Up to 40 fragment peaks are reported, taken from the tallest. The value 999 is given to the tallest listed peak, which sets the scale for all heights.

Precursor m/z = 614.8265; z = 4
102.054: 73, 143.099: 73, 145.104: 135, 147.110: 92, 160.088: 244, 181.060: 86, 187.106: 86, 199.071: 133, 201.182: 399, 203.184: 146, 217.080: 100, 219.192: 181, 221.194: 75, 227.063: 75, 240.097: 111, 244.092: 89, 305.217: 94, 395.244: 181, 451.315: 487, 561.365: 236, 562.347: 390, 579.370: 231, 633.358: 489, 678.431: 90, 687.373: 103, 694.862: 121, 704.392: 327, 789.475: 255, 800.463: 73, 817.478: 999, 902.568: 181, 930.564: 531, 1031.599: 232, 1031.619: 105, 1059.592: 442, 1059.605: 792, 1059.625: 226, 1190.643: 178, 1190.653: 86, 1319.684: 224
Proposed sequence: (+304.21)-RGDALIEMESEQDVQK(+304.21) [near certain]
Precursor error: -2.8 ppm
Explained intensity: 63%
Organism: Mus musculus
Labelled peaks: 102.054 (E immonium), 199.071 (internal ES-H2O), 217.080 (internal ES), 244.092 (internal QD), 451.315 (y1), 561.365 (y2-H2O), 562.347 (y2-NH3), 579.370 (y2), 633.358 (b3), 678.431 (y3), 687.373 (b4-NH3), 694.862 (b10-H2O 2+), 704.392 (b4), 800.463 (b5-NH3), 817.478 (b5), 902.568 (a6), 930.564 (b6), 1059.605 (b7), 1190.653 (b8), 1319.684 (b9)

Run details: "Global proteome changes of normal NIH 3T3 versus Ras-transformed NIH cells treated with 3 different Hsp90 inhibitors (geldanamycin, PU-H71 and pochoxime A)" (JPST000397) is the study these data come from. Organism of origin: Mus musculus. An isogenic pair of normal and Ras-transformed NIH-3T3 mouse fibroblasts was used to test how three chemically different Hsp90 inhibitors (geldanamycin, PU-H71, pochoxime A) change the proteome, and whether transformed cells are more sensitive. Cells were treated at IC25 doses or with DMSO for 24 h, and the eight conditions were multiplexed with iTRAQ 8-plex in three biological experiments, each fractionated before LC-MS/MS. Sample conditions: material: cultured fibroblast cells; time: 24 h treatment; medium: DMEM with 10% fetal bovine serum; mixed in run: normal NIH-3T3 and Ras-transformed NIH-3T3 cells treated with vehicle (DMSO), geldanamycin, PU-H71 or pochoxime A. Digested with trypsin. Source instrument: TripleTOF 5600.